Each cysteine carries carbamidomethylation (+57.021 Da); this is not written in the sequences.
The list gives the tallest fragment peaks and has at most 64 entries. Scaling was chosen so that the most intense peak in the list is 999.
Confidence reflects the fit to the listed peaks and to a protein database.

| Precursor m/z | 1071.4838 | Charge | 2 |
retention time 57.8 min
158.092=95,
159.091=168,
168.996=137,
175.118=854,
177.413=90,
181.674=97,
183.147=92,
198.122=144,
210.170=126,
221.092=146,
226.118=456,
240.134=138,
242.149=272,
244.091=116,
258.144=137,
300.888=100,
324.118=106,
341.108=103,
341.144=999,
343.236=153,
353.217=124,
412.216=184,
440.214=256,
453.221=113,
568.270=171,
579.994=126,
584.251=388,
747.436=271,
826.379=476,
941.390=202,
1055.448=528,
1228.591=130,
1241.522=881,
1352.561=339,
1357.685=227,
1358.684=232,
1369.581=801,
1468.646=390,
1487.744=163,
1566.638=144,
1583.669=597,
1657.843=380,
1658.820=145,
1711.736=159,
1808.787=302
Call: YGIPQDVQWNDIEYMDR
Certainty: firm, 99%
Modified residues: none | Molecular formula: C95H136N24O31S | Precursor mass error: +0.3 ppm | Precursor neutral mass: 2140.953 Da | Order not fixed by the main ion series: Y1-G2, I12-E13, Y14-D16
Annotation: 158.09 is y1-NH3 | 159.09 is immonium W | 175.12 is y1 | 198.12 is PQ-CO internal | 221.09 is b2 | 226.12 is PQ internal | 244.09 is QD internal | 341.14 is PQD internal | 440.21 is PQDV internal | 568.27 is PQDVQ internal | 584.25 is y4 | 826.38 is y6 | 941.39 is y7 | 1055.45 is y8 | 1241.52 is y9 | 1352.56 is y10-NH3 | 1369.58 is y10 | 1468.65 is y11 | 1566.64 is y12-NH3 | 1583.67 is y12 | 1711.74 is y13 | 1808.79 is y14

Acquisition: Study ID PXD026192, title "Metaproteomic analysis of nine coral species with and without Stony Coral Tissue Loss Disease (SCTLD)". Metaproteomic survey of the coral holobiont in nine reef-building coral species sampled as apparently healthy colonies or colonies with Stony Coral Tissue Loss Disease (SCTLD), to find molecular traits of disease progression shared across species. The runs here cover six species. Sample details: organism: Meandrina meandrites; material: coral nubbin (tissue with skeleton). Digest: trypsin. MS used: Orbitrap Fusion Lumos.